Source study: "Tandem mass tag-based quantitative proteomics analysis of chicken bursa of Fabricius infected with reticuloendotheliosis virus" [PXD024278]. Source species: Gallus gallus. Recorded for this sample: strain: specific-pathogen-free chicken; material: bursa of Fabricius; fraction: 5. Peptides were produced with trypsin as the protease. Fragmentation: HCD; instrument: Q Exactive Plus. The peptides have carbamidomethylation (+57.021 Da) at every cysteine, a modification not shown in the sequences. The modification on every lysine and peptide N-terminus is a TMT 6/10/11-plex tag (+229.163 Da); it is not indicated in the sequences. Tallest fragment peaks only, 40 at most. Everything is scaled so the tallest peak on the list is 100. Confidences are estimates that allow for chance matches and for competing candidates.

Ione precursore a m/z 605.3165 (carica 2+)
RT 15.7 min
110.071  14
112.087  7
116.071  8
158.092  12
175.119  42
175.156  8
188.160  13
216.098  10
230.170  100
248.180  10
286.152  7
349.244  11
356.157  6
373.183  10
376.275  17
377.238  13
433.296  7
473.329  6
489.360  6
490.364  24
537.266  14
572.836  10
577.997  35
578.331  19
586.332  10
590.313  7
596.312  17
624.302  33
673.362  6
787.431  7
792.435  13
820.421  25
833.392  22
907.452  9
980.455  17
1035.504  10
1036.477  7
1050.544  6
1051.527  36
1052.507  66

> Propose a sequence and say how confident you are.
FCSPVSQR
Estimated confidence: firm, 99%

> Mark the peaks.
- 175.119: y1
- 586.332: y5
- 673.362: y6
- 833.392: y7
- 377.238: b1
- 537.266: b2
- 624.302: b3
- 820.421: b5
- 907.452: b6
- 1035.504: b7
- 158.092: y1-17
- 286.152: y2-17
- 373.183: y3-17
- 349.244: a1
- 596.312: parent-18(2+)
- 112.087: immonium R-17
- 230.170: tag ion